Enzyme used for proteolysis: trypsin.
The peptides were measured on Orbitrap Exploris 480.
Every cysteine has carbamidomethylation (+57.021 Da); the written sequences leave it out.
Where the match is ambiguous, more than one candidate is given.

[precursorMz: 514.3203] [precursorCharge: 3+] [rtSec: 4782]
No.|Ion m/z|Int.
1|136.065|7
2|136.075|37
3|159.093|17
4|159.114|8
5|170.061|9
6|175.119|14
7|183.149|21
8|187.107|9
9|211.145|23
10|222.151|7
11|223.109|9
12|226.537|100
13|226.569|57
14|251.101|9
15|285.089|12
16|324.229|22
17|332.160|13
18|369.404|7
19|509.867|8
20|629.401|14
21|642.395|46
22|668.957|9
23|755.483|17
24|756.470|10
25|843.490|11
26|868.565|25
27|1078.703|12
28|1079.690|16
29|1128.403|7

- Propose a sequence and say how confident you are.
  1) VSYLPLIIPEIKR 99%

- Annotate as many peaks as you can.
  642.395,y5
136.075,imm(Y)
868.565,y7
324.229,LPL internal
755.483,y6
175.119,y1
332.160,b3-18
1078.703,y9
187.107,b2
159.114,a2

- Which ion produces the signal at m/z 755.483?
  The peak at m/z 755.483 is the ion y6, which here means the last 6 residues (IPEIKR), charge 1+.

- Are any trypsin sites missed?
  1 in total, after K12.

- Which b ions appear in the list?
  b2.

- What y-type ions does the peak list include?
  y1, y5, y6, y7 and y9.